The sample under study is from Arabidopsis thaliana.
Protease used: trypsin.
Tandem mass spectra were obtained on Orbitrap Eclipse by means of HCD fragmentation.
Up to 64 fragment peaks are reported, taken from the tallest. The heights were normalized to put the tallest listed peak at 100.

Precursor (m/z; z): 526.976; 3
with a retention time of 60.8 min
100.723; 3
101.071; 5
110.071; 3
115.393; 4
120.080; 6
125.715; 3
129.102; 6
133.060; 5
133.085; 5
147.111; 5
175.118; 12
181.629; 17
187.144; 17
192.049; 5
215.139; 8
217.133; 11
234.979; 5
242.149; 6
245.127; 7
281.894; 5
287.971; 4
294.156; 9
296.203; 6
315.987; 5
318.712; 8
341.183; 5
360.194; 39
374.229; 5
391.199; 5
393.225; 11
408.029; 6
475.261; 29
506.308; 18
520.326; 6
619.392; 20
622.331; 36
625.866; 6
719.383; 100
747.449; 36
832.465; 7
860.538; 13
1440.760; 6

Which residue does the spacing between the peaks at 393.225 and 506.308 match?
Gap of 113.083 observed, consistent with residue mass 113.084 for leucine or isoleucine (L/I).

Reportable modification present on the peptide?
The answer is no.

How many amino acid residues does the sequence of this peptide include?
Length: 14 residues.

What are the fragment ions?
175.118 y1, 475.261 y4, 622.331 y5, 719.383 y6, 360.194 y6++, 832.465 y7, 294.156 b3, 393.225 b4, 506.308 b5, 619.392 b6, 747.449 b7, 374.229 b7++, 860.538 b8, 129.102 a2, 217.133 int. PF-CO, 242.149 int. LQ, 245.127 int. PF, 101.071 Imm-Q, 110.071 Imm-H, 120.080 Imm-F

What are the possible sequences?
VGHVLLQLPFATQR (99%)

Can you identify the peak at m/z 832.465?
m/z 832.465 represents y7, namely the last 7 residues (LPFATQR), charge 1+.